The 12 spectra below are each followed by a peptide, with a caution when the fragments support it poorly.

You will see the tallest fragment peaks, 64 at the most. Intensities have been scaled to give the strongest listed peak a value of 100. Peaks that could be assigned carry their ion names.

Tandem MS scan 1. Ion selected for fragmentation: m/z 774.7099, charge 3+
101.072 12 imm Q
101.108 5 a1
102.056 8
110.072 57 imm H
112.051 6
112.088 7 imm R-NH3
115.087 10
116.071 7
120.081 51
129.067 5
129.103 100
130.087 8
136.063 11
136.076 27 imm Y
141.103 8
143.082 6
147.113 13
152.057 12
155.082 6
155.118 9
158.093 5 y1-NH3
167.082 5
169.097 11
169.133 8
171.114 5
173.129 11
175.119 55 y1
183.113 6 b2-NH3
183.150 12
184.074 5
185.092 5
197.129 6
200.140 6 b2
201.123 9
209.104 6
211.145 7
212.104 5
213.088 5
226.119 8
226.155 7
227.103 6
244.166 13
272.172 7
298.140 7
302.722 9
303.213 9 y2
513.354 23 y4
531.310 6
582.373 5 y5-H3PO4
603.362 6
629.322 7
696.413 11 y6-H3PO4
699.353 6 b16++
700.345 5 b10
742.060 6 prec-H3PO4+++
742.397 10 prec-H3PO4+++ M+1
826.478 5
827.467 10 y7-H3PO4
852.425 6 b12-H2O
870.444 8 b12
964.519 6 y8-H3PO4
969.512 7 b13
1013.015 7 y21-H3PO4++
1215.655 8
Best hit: KAAGGGGGGSLGVYQHMNS[+79.9663]PLKR
Conf.: firm
PTMs: phosphorylation on S19
Calculated mass: 2321.1100 Da
Precursor mass error: -0.9 ppm
Bonds covered: 8 of 22

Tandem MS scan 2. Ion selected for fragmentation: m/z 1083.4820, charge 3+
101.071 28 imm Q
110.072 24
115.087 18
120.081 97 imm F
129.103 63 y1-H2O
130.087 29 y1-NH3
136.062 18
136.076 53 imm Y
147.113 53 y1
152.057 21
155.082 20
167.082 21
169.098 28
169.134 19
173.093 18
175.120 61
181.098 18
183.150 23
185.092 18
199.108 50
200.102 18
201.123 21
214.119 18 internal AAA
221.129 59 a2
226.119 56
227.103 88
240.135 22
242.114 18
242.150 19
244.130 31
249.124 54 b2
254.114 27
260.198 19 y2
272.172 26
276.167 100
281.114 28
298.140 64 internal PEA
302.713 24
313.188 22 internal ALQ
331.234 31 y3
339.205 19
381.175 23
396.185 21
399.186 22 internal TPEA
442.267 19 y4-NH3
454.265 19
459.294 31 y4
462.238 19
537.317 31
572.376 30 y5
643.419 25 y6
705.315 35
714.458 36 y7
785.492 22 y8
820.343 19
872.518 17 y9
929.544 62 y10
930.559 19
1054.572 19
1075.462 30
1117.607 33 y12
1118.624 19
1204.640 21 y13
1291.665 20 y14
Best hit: TFYSSSAFS[+79.9663]PSSETPEATSSGMGSAAALQALK
Conf.: speculative
Alternatives: TFYSS[+79.9663]SAFSPSSETPEATSSGMGSAAALQALK (speculative); TFYS[+79.9663]SSAFSPSSETPEATSSGMGSAAALQALK (speculative); TFYSSS[+79.9663]AFSPSSETPEATSSGMGSAAALQALK (speculative)
Too few site-determining ions to place the modification firmly.

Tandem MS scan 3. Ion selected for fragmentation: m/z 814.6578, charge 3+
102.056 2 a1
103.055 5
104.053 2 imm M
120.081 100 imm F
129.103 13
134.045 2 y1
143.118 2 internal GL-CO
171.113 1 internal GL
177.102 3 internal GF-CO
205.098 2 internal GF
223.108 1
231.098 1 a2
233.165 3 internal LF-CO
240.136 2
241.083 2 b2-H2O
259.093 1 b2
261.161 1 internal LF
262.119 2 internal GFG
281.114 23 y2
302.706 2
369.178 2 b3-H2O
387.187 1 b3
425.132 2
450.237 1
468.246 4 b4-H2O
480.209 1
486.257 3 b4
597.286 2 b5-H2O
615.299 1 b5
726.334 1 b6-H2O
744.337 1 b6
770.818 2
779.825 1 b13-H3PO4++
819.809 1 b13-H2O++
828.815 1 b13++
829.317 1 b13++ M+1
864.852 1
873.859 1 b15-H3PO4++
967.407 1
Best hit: EEKVEEKEES[+79.9663]DEDMGFGLFD
Conf.: good
PTMs: phosphorylation on S10
Calculated mass: 2440.9505 Da
Precursor mass error: +0.4 ppm
Bonds covered: 8 of 19

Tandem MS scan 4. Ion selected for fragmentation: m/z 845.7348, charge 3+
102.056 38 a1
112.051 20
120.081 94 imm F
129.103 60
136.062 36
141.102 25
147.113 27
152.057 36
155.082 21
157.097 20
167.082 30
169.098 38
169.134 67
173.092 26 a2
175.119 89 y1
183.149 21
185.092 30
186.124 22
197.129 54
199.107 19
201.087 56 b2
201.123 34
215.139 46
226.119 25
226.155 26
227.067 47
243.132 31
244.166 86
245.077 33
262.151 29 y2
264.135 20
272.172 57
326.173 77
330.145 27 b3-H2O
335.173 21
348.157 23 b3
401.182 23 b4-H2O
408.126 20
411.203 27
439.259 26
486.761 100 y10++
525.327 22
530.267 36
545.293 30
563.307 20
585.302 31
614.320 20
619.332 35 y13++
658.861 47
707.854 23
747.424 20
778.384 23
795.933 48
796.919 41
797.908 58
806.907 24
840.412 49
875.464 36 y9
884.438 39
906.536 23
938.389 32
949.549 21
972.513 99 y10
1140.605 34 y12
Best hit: EAFAAGGGGGGLSVS[+79.9663]PPAPPTATAATSR
Conf.: fair
Alternatives: EAFAAGGGGGGLS[+79.9663]VSPPAPPTATAATSR (speculative)
Too few site-determining ions to place the modification firmly.

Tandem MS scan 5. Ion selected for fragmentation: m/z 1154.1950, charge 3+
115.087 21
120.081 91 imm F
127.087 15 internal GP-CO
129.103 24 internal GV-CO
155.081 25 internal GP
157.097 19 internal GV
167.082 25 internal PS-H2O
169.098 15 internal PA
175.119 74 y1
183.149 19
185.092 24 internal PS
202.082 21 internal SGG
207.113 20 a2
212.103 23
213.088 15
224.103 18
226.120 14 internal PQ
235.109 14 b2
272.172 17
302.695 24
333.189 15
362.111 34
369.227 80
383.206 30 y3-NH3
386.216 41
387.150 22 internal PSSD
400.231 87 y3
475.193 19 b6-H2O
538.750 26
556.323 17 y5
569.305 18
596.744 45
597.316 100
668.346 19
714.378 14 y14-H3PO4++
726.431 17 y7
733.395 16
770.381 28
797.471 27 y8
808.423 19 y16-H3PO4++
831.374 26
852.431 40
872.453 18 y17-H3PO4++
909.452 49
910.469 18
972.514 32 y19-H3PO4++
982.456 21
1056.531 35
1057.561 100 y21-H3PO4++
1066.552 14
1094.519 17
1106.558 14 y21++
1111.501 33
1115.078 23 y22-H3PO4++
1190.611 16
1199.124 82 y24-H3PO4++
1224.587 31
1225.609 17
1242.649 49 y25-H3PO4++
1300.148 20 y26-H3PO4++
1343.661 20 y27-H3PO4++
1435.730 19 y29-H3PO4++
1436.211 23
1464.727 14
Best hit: FSGGSGPSSDSPADGLSLQSTAGNRYS[+79.9663]AGLGVPQR
Conf.: fair
Alternatives: FSGGSGPSSDSPADGLSLQS[+79.9663]TAGNRYSAGLGVPQR (speculative); FSGGSGPSSDSPADGLSLQST[+79.9663]AGNRYSAGLGVPQR (speculative)
Too few site-determining ions to place the modification firmly.

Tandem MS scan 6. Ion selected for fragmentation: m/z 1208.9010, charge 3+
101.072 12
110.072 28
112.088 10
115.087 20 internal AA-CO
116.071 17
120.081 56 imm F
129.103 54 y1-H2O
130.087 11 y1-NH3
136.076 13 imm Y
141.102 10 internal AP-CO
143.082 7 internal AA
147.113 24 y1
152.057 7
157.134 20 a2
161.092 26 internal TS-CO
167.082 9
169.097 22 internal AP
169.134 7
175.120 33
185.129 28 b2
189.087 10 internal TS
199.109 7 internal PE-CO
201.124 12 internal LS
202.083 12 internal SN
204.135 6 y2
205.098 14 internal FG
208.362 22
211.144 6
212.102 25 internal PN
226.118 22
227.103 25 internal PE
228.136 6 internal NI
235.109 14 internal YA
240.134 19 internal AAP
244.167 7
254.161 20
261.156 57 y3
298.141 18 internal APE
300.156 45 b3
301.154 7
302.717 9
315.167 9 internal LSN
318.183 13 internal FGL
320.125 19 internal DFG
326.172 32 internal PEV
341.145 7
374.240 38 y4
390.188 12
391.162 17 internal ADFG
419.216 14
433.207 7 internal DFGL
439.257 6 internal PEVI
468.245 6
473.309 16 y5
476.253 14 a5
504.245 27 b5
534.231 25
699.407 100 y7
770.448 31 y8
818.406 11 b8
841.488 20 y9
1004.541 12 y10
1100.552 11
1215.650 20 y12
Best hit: IADFGLSNIMTDGNFLKTSC[+57.0215]GS[+79.9663]PNYAAPEVIGGK
Conf.: fair
Alternatives: IADFGLSNIMTDGNFLKTS[+79.9663]C[+57.0215]GSPNYAAPEVIGGK (speculative); IADFGLSNIMTDGNFLKT[+79.9663]SC[+57.0215]GSPNYAAPEVIGGK (speculative)
Too few site-determining ions to place the modification firmly.

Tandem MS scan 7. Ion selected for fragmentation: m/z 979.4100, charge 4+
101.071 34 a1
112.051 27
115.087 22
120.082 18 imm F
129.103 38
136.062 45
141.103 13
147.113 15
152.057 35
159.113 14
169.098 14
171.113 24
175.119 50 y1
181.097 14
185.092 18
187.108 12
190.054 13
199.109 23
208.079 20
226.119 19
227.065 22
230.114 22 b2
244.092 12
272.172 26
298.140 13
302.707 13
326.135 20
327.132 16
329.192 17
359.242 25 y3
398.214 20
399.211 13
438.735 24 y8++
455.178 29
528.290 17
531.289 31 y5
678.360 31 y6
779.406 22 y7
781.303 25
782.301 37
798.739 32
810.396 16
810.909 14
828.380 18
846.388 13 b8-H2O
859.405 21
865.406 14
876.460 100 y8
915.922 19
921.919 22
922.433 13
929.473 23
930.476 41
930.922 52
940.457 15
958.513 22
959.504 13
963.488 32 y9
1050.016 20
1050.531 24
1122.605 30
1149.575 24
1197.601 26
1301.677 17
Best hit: QTTTTTTEPTAQQDQESNDNNDDDDDASPTFGDLAR
Conf.: good
PTMs: none
Calculated mass: 3913.6118 Da
Precursor mass error: -0.2 ppm
Bonds covered: 8 of 35

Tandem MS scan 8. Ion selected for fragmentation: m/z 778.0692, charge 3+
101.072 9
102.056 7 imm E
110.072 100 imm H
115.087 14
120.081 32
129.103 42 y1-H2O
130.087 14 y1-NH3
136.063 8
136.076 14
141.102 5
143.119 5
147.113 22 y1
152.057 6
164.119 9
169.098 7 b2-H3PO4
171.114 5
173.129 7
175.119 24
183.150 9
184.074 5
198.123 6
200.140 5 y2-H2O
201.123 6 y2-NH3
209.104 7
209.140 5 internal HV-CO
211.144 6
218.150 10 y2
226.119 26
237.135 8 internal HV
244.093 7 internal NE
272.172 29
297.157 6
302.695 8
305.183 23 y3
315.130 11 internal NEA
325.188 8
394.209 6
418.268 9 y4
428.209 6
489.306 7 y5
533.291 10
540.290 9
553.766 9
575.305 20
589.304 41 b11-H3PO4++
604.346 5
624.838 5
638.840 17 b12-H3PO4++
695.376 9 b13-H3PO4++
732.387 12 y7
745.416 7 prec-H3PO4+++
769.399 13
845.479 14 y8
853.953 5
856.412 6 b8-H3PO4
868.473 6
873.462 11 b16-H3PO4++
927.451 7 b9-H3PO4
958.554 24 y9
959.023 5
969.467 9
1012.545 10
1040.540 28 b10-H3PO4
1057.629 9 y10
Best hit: VS[+79.9663]STLDRDAIHVLINEAISAK
Conf.: fair
Alternatives: VSS[+79.9663]TLDRDAIHVLINEAISAK (speculative); VSST[+79.9663]LDRDAIHVLINEAISAK (speculative)
Too few site-determining ions to place the modification firmly.

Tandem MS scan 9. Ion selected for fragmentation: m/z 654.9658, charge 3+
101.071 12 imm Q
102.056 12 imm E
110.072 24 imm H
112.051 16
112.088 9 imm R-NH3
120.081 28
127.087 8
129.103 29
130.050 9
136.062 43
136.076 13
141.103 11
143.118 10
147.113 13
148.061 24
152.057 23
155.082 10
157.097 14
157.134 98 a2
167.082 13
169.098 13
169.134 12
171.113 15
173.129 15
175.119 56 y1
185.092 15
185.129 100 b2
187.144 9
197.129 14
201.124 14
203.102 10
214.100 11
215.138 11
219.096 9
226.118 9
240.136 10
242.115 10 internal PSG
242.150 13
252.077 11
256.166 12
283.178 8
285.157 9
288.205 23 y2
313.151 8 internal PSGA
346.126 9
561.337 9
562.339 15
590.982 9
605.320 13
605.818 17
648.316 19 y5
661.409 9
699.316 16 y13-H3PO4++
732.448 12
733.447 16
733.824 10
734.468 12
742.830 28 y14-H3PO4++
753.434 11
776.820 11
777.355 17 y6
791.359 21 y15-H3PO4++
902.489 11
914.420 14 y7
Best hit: AIVPSGAS[+79.9663]TGQHEAC[+57.0215]ELR
Conf.: tentative
Alternatives: AIVPSGAST[+79.9663]GQHEAC[+57.0215]ELR (speculative); AIVPS[+79.9663]GASTGQHEAC[+57.0215]ELR (speculative)
Too few site-determining ions to place the modification firmly.

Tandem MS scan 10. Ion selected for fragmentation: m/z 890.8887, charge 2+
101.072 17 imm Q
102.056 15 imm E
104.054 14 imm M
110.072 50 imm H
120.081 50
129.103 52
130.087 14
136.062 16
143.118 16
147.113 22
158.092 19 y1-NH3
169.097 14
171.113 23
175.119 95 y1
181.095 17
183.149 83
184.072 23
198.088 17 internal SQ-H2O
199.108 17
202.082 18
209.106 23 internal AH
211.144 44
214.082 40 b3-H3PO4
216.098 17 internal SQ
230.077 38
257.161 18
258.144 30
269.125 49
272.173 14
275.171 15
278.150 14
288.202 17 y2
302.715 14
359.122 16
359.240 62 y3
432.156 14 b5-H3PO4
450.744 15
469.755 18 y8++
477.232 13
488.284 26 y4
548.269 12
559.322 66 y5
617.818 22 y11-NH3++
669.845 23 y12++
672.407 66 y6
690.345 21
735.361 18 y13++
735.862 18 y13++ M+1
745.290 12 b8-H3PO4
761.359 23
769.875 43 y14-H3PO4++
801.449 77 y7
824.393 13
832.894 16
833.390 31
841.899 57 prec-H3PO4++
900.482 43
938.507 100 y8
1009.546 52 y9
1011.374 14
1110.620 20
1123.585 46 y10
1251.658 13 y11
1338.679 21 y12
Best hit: SGS[+79.9663]MSQNAHEIAEALR
Conf.: firm
PTMs: phosphorylation on S3
Calculated mass: 1779.7611 Da
Precursor mass error: +1.0 ppm
Bonds covered: 13 of 15

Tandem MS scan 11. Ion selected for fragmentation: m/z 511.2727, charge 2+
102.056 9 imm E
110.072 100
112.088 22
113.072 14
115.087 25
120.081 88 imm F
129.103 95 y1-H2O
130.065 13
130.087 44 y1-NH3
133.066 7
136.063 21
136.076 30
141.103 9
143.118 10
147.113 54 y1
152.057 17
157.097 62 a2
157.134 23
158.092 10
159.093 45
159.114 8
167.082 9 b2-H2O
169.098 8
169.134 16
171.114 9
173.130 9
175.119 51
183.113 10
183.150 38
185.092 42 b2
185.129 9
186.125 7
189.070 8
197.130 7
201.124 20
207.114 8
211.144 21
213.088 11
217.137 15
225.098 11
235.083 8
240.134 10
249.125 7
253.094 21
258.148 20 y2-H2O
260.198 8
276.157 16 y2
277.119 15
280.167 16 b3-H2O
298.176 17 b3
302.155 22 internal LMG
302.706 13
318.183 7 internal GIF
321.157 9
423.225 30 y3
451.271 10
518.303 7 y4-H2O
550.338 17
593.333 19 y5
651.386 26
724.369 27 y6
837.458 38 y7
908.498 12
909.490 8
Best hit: SPLMGIFEK
Conf.: firm
PTMs: none
Calculated mass: 1020.5314 Da
Precursor mass error: -0.5 ppm
Bonds covered: 6 of 8

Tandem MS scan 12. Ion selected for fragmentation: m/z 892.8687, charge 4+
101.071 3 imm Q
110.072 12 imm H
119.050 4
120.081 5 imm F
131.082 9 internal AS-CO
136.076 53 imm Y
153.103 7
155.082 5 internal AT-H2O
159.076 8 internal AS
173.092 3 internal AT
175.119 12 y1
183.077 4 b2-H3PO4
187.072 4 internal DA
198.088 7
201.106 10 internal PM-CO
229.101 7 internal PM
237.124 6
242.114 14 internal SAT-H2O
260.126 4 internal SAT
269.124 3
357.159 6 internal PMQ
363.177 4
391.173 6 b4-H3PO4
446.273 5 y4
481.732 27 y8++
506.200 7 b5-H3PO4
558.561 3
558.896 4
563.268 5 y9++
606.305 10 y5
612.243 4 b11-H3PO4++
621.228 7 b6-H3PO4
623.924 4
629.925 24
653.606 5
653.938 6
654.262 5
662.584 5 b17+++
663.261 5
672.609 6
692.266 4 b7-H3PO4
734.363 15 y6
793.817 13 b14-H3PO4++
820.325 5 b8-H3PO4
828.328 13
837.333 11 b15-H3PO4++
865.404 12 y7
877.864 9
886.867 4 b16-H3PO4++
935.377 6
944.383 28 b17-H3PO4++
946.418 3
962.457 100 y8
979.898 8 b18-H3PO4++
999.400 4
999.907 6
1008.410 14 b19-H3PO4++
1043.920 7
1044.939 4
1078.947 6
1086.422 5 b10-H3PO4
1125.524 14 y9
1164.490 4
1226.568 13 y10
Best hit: [+42.0106]-S[+79.9663]AAHDDAQHEHTFDSVDAGASATYPMQC[+57.0215]SALR
Conf.: firm
PTMs: acetylation on the N-terminus, phosphorylation on S1 and carbamidomethylation on C28
Calculated mass: 3567.4457 Da
Precursor mass error: +0.0 ppm
Bonds covered: 9 of 31

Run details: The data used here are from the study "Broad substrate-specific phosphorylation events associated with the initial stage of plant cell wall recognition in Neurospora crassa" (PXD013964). Organism of origin: Neurospora crassa. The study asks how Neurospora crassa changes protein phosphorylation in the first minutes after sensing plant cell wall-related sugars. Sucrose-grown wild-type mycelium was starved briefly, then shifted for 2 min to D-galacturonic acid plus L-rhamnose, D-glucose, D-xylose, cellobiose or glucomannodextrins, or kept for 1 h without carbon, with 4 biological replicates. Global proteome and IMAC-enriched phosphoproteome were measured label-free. Proteins were cut into peptides with trypsin. Spectrometer: Q Exactive.